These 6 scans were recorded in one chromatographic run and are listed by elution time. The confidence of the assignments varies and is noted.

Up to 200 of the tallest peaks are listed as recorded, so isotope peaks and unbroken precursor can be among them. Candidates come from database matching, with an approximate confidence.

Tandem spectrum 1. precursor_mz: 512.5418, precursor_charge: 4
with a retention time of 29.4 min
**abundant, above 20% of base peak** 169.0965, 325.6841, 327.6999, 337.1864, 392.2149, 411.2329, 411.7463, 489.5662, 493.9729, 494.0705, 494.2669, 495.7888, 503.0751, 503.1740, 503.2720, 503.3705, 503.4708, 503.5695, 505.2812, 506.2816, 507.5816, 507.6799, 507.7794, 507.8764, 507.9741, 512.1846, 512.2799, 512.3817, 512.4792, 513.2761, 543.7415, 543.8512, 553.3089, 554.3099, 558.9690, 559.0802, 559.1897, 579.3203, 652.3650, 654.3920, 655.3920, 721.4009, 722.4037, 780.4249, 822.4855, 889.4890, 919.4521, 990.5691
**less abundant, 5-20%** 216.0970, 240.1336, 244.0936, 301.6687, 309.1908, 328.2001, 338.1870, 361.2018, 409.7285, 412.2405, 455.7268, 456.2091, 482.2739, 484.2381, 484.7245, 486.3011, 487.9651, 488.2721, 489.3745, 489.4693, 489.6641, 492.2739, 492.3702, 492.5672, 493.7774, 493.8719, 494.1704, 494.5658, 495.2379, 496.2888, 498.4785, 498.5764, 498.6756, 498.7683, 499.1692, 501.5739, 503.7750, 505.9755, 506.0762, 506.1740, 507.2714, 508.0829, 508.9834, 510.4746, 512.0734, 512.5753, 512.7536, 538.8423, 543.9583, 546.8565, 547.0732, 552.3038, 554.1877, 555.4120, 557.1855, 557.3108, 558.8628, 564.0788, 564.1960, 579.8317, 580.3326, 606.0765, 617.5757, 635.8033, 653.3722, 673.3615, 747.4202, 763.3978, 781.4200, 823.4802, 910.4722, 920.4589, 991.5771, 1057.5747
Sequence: K(gg)PAAAPAPAPAPAPAPAK(gg)PK (about even, 55%); else K(gg)PAAAPAPAPAPAPAPAKPK(gg) (less likely, 10%)
Annotation, taking the likeliest candidate:
240.13 PAA internal
325.68 b6^2
327.70 y5^2
328.20 y5^2 13C
337.19 APAP internal
338.19 APAP internal 13C
361.20 b7^2
409.73 b8^2
411.23 b3
411.75 y7^2
482.27 b4
486.30 y3
493.78 b10^2
495.79 y9^2
496.29 y9^2 13C
553.31 b5
554.31 b5 13C
579.32 PAPAK(gg) internal
579.83 y11^2
580.33 y11^2 13C
654.39 y5
655.39 y5 13C
721.40 b7
722.40 b7 13C
822.49 y7
889.49 b9
990.57 y9
991.58 y9 13C
1057.57 b11

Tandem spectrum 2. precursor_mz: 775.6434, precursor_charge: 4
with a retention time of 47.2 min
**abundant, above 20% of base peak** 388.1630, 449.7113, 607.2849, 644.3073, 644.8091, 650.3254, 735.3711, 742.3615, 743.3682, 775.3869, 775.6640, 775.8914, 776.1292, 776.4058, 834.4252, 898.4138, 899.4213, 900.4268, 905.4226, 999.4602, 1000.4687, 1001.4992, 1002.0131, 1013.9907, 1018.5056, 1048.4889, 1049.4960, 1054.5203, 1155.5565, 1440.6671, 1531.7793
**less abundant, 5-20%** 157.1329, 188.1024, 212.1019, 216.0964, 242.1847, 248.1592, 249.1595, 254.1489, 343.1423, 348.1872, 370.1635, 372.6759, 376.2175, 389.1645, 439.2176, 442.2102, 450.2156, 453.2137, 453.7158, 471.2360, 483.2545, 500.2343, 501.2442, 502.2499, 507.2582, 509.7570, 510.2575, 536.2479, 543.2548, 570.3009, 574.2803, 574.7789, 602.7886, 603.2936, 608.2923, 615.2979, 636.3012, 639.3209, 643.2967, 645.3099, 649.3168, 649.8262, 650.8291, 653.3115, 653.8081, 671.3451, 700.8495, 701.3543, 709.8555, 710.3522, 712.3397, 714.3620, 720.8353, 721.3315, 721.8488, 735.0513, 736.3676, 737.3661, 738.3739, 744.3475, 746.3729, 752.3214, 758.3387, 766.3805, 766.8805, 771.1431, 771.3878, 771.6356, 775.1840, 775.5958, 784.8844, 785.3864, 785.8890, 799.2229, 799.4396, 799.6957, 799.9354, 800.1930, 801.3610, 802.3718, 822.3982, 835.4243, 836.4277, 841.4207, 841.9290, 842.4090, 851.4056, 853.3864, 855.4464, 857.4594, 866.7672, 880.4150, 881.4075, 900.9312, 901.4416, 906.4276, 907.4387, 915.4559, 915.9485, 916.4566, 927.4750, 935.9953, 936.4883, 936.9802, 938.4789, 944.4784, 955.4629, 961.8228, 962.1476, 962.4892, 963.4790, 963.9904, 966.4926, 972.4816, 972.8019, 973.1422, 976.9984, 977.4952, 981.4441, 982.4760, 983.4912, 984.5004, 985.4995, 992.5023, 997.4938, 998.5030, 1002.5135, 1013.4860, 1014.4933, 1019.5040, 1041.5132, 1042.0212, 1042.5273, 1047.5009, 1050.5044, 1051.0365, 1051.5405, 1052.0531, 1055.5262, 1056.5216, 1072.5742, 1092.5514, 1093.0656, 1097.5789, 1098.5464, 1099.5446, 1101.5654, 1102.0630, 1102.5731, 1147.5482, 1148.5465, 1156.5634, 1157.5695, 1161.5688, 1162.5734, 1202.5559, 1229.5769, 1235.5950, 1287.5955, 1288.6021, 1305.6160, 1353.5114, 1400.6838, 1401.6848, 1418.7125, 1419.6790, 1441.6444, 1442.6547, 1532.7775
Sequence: ALSD(-h2o)HHVYLEGTLLKPNMVTPGHAC(cam)TQK (about even, 55%); else ALS(-h2o)DHHVYLEGTLLKPNMVTPGHAC(cam)TQK (less likely, 30%)
Annotation, taking the likeliest candidate:
157.13 a2
212.10 PN internal
242.18 LK internal
254.15 b3-18
343.14 PNM internal
372.68 y6^2
376.22 y3
442.21 PNMV internal
449.71 y8^2
450.22 y8^2 13C
453.21 b8^2
453.72 b8^2 13C
471.24 KPNM internal
500.23 y9^2
509.76 b9^2
510.26 b9^2 13C
536.25 y4
543.25 PNMVT internal
574.28 b10^2
574.78 b10^2 13C
602.79 b11^2
603.29 b11^2 13C
607.28 y5
608.29 y5 13C
615.30 y11^2
643.30 b6
644.31 b12-18^2
644.81 b12-18^2 13C
645.31 b12-18^2 13C2
653.31 b12^2
653.81 b12^2 13C
700.85 b13-18^2
701.35 b13-18^2 13C
709.86 b13^2
710.35 b13^2 13C
714.36 a7
720.84 y13^2
721.33 y13^2 13C
742.36 b7
743.37 b7 13C
744.35 y6
771.14 parent-18^4
771.39 parent-17^4
771.64 parent-17^4 13C
784.88 y14^2
785.39 y14^2 13C
785.89 y14^2 13C2
801.36 y7
841.42 y15^2
841.93 y15^2 13C
855.45 b24^3
880.42 y8-18
898.41 y8
899.42 y8 13C
900.43 y8 13C2
905.42 b8
906.43 b8 13C
907.44 b8 13C2
927.48 b17-17^2
936.00 b17^2
972.48 y26^3
977.00 y18^2
977.50 y18^2 13C
981.44 y9-18
992.50 b18-18^2
999.46 y9
1000.47 y9 13C
1001.50 b18^2
1018.51 b9
1019.50 b9 13C
1041.51 y19^2
1042.02 y19^2 13C
1042.53 y19^2 13C2
1051.04 b19^2
1051.54 b19^2 13C
1092.55 b20-18^2
1098.55 y10
1099.54 y10 13C
1101.57 b20^2
1102.06 b20^2 13C
1102.57 b20^2 13C2
1147.55 b10
1148.55 b10 13C
1229.58 y11
1287.60 b12-18
1288.60 b12-18 13C
1305.62 b12
1400.68 b13-18
1401.68 b13-18 13C
1418.71 b13
1440.67 y13
1531.78 b14
1532.78 b14 13C

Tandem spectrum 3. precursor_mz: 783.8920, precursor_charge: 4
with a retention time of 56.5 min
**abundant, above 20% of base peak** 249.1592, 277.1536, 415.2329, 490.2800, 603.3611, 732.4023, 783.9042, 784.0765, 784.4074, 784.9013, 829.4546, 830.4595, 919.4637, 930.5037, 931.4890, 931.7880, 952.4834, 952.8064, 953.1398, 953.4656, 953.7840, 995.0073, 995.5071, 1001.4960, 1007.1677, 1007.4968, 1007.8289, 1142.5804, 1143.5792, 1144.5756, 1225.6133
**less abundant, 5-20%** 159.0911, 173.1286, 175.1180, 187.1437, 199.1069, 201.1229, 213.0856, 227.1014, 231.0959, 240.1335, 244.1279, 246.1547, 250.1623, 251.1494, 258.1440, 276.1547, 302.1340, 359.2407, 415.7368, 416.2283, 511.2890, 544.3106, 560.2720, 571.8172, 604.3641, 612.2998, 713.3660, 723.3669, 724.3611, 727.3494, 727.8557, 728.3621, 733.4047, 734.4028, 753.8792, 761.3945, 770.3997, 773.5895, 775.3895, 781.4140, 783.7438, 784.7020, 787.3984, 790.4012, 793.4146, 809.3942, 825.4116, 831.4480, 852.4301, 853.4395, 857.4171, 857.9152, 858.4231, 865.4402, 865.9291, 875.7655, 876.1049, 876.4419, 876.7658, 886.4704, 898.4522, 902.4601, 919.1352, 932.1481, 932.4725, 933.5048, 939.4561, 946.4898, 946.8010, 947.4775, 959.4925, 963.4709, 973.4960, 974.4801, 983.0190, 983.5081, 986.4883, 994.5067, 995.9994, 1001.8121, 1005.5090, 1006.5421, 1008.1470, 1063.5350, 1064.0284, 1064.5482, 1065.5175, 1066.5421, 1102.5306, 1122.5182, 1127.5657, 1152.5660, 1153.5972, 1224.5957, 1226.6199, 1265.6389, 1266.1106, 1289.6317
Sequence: LYTEAWDKDKTQ(deam)IHIM(ox)PDTPEIMLAR (more likely than not, 80%); else LYTEAWDKDKTQIHIM(ox)PDTPEIMLAR picked at isotope +1 (less likely, 10%)
Protein: Nebulin (Neb, A0A571BF58)
Annotation, taking the likeliest candidate:
159.09 immonium W
175.12 y1
199.11 TP internal
213.09 PD internal
227.10 PE internal
231.10 TE internal
244.13 DK internal
246.15 y2
249.16 a2
250.16 a2 13C
251.15 IH internal
277.15 b2
302.13 TEA internal
359.24 y3
415.23 y7^2
415.74 y7^2 13C
490.28 y4
560.27 b5-18
603.36 y5
604.36 y5 13C
732.40 y6
733.40 y6 13C
734.40 y6 13C2
761.39 y13-18^2
770.40 y13^2
790.40 y20^3
829.45 y7
830.46 y7 13C
852.43 y21^3
857.42 b14-17^2
857.92 b14-17^2 13C
858.42 b14-17^2 13C2
865.93 b14^2
919.14 y23^3
919.46 y23^3 13C
930.50 y8
952.81 y24^3
953.14 y24^3 13C
1007.17 y25^3
1007.50 y25^3 13C
1007.83 y25^3 13C2
1063.54 y18^2
1064.03 y18^2 13C
1122.52 b9
1127.57 y19^2
1142.58 y10
1143.58 y10 13C
1144.58 y10 13C2
1152.57 b19^2
1289.63 y11

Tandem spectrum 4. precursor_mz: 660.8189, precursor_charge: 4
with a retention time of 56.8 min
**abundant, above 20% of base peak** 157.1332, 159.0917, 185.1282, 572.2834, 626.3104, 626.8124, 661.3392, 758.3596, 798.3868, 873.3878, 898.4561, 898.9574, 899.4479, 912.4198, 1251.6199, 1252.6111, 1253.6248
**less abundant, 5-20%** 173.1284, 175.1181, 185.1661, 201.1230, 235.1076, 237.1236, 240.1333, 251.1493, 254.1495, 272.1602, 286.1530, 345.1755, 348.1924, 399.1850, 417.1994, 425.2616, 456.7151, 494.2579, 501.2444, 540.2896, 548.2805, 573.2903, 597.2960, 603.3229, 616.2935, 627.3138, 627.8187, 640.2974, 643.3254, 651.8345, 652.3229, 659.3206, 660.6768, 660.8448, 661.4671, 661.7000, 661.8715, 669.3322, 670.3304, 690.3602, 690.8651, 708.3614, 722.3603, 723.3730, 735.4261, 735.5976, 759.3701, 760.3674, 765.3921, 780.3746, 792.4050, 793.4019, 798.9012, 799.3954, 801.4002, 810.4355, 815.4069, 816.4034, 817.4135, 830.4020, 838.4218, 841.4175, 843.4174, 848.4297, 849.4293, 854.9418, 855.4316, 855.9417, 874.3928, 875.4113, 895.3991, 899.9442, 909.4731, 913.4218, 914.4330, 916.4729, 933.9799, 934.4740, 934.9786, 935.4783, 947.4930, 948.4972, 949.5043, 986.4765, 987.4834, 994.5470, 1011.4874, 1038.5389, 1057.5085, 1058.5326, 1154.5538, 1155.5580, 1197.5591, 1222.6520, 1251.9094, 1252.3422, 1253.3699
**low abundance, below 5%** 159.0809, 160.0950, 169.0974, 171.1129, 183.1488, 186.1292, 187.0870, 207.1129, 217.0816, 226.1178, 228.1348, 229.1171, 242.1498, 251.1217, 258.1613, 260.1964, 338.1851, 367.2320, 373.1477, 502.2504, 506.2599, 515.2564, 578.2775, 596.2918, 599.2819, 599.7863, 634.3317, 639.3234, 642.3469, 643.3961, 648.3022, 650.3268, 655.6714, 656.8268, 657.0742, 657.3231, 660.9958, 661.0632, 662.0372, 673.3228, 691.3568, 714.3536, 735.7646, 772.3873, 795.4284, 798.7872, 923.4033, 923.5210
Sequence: not identified

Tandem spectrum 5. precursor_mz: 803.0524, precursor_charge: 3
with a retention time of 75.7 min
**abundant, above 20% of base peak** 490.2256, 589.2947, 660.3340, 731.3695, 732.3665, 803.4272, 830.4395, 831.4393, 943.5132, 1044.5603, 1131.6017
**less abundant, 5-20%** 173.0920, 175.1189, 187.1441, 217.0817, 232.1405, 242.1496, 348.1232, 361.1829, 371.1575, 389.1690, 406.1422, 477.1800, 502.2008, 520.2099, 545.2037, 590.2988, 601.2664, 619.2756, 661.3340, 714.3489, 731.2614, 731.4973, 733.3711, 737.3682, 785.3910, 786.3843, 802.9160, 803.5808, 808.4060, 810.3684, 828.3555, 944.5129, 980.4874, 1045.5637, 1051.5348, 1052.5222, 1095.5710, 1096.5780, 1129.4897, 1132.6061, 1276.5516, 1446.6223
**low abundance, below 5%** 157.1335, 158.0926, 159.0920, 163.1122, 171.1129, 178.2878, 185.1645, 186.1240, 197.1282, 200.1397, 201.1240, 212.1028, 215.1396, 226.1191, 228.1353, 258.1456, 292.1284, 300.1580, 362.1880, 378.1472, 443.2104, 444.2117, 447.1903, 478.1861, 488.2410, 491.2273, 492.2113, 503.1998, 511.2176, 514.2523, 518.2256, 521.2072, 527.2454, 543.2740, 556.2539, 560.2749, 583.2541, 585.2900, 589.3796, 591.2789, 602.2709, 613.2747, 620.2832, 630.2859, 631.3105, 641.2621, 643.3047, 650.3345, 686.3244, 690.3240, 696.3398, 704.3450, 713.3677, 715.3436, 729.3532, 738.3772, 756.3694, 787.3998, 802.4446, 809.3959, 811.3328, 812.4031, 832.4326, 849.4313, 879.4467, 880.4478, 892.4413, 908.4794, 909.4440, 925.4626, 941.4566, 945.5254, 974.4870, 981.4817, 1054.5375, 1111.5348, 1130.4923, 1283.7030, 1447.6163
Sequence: unassigned

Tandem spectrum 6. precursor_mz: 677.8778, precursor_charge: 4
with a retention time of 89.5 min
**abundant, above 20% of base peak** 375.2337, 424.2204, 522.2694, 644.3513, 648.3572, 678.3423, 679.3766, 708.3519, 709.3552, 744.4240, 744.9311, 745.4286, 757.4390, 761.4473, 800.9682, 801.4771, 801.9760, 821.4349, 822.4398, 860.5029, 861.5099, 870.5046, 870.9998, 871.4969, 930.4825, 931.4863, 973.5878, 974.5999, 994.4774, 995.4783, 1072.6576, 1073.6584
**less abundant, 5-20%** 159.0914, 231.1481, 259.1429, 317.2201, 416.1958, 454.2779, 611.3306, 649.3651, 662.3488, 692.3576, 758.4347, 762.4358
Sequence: HVDPENFRLLGNMIVIVLGHHLGK (highly likely, 90%)
Molecular formula: C123H198N36O31S
Mass error: +2.8 ppm
Bond coverage: 9 of 23
Annotation:
317.22 y3
416.20 LGNM internal
454.28 y4
611.33 b10^2
648.36 y6
649.37 y6 13C
744.42 y14^2
744.93 y14^2 13C
745.43 y14^2 13C2
761.45 y7
800.97 y15^2
801.48 y15^2 13C
801.98 y15^2 13C2
860.50 y8
861.51 y8 13C
973.59 y9
974.60 y9 13C
1072.66 y10
1073.66 y10 13C

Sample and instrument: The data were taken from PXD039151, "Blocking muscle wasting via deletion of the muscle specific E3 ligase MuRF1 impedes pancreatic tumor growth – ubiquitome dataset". Sample species: Mus musculus. Experimental condition: material: tibialis anterior muscle (pooled); extract: diGly (K-ε-GG) ubiquitin remnant peptide enrichment. Digestion enzyme: trypsin. Instrument: Orbitrap Fusion Lumos; fragmentation: HCD.